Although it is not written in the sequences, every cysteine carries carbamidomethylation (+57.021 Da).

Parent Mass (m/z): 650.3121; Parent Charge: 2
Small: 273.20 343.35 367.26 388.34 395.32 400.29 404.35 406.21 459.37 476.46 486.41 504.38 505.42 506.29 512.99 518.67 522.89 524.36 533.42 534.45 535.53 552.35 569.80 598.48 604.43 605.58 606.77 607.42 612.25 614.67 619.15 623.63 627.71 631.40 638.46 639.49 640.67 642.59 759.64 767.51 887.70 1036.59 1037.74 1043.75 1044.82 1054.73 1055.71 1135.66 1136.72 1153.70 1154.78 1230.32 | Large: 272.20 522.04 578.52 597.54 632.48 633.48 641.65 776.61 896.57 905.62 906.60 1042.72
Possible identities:
  SGIHENEEGTVK, probability 99%
Elemental formula: C53H86N16O22
Calculated monoisotopic mass: 1298.6103 Da
Bond coverage: 9 of 11
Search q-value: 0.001
Observed mass: 1298.610 Da
Fragment assignments: 395.32: b4+ | 404.35: y4+ | 512.99: y9-H2O++ | 522.04: y9++ | 524.36: b5+ | 533.42: y5+ | 534.45: y5+ isotope | 578.52: y10++ | 638.46: b6+ | 639.49: b6+ isotope | 641.65: precursor-H2O++ | 767.51: b7+ | 776.61: y7+ | 896.57: b8+ | 905.62: y8+ | 906.60: y8+ isotope | 1036.59: b10-H2O+ | 1037.74: b10-H2O+ isotope | 1042.72: y9+ | 1043.75: y9+ isotope | 1054.73: b10+ | 1135.66: b11-H2O+ | 1153.70: b11+ | 1154.78: b11+ isotope

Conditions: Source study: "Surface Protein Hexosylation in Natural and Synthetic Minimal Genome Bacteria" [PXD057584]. The study covers Mycoplasmoides genitalium G37 and Mycoplasma mycoides subsp. capri str. GM12. The study tests whether the surface protein hexosylation system, which uses hexoses cleaved from exogenous oligosaccharides, is conserved in minimal-genome mycoplasmas, including the synthetic minimal bacterium JCVI-Syn3A. Membrane-enriched proteins were digested and analysed by LC-MS/MS to find hexosylated peptides and sites. Sample details: strain: JCVI-Syn3A; material: membrane-enriched cell fraction; genotype: synthetic minimal genome; medium: SP4 medium with 3 mg/mL maltose; time: stationary phase; extract: trypsin/Lys-C digest, C18 cleanup. The peptides result from digestion with trypsin. Run on LTQ Orbitrap Velos Pro. Expect fragment mass errors of up to 0.5 m/z.